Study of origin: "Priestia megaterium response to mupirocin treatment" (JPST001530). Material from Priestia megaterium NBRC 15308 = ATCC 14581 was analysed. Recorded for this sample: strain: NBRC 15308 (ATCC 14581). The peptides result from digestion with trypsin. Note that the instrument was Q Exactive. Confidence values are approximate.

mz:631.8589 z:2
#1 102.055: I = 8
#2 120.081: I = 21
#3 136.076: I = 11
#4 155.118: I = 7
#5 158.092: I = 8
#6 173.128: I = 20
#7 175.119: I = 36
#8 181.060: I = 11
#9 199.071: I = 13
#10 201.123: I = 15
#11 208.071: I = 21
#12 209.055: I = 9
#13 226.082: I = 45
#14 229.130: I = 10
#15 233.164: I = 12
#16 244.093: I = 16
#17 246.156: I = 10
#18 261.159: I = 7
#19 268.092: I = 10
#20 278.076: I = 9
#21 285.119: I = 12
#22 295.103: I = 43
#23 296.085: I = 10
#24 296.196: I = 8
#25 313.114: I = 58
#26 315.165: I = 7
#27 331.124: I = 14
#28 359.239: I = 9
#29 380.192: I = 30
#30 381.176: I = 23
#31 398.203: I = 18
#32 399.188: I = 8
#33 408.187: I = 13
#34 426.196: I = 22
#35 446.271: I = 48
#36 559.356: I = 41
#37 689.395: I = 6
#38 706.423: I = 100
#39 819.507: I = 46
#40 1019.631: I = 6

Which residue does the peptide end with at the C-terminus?
R (arginine).

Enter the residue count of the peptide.
11 residues long.

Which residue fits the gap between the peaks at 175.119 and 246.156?
The separation is 71.037, consistent with alanine (A) at residue mass 71.037.

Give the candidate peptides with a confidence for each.
1) ENSLIFLSLAR, probability 0.99

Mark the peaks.
a1 102.055
F immonium 120.081
y1-NH3 158.092
internal SL-CO 173.128
y1 175.119
internal SL 201.123
b2-H2O 226.082
y2-NH3 229.130
internal IF-CO 233.164
b2 244.093
y2 246.156
internal IF 261.159
b3-H2O 313.114
internal NSL 315.165
b3 331.124
y3 359.239
b4-H2O 426.196
y4 446.271
y5 559.356
y6-NH3 689.395
y6 706.423
y7 819.507
y9 1019.631

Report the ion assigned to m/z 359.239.
The peak at m/z 359.239 belongs to y3, i.e. the last 3 residues (LAR), charge 1+.

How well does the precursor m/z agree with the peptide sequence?
The computed m/z is 631.8588; the error is therefore +0.2 ppm.

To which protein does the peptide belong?
Glycosyl transferases group 1 family protein (BG04_3428, A0A0B6APD5), residues 204 to 214.

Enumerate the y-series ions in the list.
y1, y2, y3, y4, y5, y6, y7 and y9.